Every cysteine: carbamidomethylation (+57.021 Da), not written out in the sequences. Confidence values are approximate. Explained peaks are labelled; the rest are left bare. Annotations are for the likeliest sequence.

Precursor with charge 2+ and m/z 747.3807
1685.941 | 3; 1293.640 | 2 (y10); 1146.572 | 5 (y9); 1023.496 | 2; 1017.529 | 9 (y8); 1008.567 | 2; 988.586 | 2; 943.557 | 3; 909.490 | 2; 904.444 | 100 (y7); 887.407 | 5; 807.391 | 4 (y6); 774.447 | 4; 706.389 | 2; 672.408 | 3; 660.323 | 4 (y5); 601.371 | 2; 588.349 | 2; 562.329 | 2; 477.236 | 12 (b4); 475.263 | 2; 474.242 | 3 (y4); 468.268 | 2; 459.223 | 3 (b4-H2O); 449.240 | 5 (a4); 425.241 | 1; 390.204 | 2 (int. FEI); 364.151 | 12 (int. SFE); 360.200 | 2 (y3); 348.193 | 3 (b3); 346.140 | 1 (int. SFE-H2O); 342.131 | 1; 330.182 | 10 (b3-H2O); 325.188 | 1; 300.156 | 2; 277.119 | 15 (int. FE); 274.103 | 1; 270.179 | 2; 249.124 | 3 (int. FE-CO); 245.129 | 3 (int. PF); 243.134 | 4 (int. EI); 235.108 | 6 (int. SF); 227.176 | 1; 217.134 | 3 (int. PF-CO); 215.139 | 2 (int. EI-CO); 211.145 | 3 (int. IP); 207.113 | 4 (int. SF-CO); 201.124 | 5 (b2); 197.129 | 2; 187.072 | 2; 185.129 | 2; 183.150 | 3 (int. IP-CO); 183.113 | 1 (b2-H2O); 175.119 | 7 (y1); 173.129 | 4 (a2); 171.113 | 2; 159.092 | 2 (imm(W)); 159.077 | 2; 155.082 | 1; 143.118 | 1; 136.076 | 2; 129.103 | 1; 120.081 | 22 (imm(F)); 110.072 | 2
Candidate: LSFEIPFWNGQR
Match confidence: confident
Modifications: none; Molecular formula: C71H100N18O18; Monoisotopic mass: 1492.7463 Da; Precursor error: +0.4 ppm; Intensity explained: 80%; Backbone bonds with an ion: 9 of 11; From protein: Uncharacterized protein (SRIMR7_00095, A0ABY3YRR4); Residues: 140-151

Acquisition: Source species: Streptomyces rimosus subsp. rimosus. Recorded for this sample: material: cells. Enzyme: trypsin. Source instrument: Q Exactive HF. Fragments with a clear isotope pattern were recalculated as singly charged ions.